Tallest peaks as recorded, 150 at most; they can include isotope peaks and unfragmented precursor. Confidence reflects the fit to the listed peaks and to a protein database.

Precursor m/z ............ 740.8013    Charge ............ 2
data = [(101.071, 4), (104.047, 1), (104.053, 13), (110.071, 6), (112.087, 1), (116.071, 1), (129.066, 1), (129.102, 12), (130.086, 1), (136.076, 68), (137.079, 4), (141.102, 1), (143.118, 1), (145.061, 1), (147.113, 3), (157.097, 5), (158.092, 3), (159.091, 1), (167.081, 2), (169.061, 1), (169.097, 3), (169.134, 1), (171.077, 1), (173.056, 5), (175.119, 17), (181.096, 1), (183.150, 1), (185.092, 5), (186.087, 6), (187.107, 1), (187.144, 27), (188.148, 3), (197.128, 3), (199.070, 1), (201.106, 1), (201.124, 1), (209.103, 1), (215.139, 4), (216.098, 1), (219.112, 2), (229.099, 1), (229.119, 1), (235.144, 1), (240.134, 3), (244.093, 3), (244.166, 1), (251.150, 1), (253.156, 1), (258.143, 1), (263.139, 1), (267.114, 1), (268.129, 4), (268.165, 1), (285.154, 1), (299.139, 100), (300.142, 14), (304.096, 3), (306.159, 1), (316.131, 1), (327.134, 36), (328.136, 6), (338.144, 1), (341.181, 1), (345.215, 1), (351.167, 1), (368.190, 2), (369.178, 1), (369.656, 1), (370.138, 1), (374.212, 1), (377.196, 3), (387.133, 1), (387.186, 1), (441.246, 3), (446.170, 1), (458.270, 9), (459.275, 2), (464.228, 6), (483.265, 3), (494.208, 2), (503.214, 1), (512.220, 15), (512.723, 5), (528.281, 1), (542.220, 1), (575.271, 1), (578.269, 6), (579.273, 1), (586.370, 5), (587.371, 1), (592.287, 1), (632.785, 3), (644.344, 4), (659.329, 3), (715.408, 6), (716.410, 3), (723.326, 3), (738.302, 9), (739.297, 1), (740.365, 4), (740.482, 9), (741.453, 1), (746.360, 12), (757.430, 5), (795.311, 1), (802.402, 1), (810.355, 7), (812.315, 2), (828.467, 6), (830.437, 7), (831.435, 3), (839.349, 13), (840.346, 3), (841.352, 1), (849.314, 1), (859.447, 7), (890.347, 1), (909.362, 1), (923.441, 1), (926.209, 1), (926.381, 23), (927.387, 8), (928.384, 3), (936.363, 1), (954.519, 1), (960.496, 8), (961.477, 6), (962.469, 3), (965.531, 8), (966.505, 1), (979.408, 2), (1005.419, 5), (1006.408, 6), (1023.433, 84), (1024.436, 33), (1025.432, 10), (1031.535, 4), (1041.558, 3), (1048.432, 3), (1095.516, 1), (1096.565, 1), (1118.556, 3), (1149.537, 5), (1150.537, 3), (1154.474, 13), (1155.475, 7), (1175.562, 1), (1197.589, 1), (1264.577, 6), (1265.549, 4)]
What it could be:
  YYMPSTC[Carbamidomethyl]NSAMR: 99%
Cleavages seen: 10 of 11
Protein: GMF family protein (NCU10777, A7UX90)
Residues: 93-104
Protein's organism: Neurospora crassa
Neutral mass: 1479.588 Da
Residues whose order the peaks leave open: none
Ion assignments:
Imm-M 104.05
Imm-R-17 112.09
Imm-Y 136.08
Imm-Y isotope 137.08
internal PS-28 157.10
y1-17 158.09
internal PS-18 167.08
y1 175.12
internal PS 185.09
internal MP-28 201.11
internal MP 229.10
a2 299.14
a2 isotope 300.14
y2 306.16
internal MPS 316.13
b2 327.13
b2 isotope 328.14
y6(2+) 369.66
y3 377.20
internal PSTC[Carbamidomethyl] 446.17
y4 464.23
y9-18(2+) 503.21
y9(2+) 512.22
y9(2+) isotope 512.72
y5 578.27
y5 isotope 579.27
y6 738.30
y7 839.35
y7 isotope 840.35
y7 2nd isotope 841.35
y8-17 909.36
y8 926.38
y8 isotope 927.39
y8 2nd isotope 928.38
y9-18 1005.42
y9-17 1006.41
y9 1023.43
y9 isotope 1024.44
y9 2nd isotope 1025.43
y10 1154.47
y10 isotope 1155.48

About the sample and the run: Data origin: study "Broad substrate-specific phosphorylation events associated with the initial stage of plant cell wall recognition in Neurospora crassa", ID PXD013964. Biological source: Neurospora crassa. Conditions of this sample: strain: FGSC 2489; genotype: wild type; medium: Vogel's salts, pre-grown on 2% sucrose; treatment: glucomannodextrins; dose: 2 mM; time: 2 minute. Proteolysis: trypsin. The peptides were measured on Q Exactive.